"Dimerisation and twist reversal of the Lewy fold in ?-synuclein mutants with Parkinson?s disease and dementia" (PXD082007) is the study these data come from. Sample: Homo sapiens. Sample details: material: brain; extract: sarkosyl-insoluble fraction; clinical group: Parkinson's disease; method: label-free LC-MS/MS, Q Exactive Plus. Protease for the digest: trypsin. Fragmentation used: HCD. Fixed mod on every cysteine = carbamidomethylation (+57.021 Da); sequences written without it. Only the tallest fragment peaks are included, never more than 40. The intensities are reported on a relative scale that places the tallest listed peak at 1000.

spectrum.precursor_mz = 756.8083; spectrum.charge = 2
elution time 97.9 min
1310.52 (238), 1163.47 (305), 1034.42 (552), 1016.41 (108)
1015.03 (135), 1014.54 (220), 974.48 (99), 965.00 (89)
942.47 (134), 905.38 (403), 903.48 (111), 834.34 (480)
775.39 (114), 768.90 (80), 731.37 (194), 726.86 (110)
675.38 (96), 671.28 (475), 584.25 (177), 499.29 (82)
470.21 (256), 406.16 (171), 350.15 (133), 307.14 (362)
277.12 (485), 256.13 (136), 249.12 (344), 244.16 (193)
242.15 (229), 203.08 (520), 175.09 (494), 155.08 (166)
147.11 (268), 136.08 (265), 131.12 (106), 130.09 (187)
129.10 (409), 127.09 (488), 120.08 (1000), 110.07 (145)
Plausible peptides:
  AMFEEAYSNYCK (very high)
PTMs: only the fixed ones; Precursor error: -2.7 ppm; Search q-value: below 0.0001; From protein: Atypical kinase COQ8A, mitochondrial (COQ8A, Q8NI60)
Peak labels:
120.08	F immonium
129.10	y_1-18
130.09	y_1-17
136.08	Y immonium
147.11	y_1
175.09	a_2
203.08	b_2
249.12	internal-FE-28
277.12	internal-FE
307.14	y_2
350.15	b_3
406.16	internal-FEE
470.21	y_3
584.25	y_4
671.28	y_5
834.34	y_6
905.38	y_7
1016.41	y_8-18
1034.42	y_8
1163.47	y_9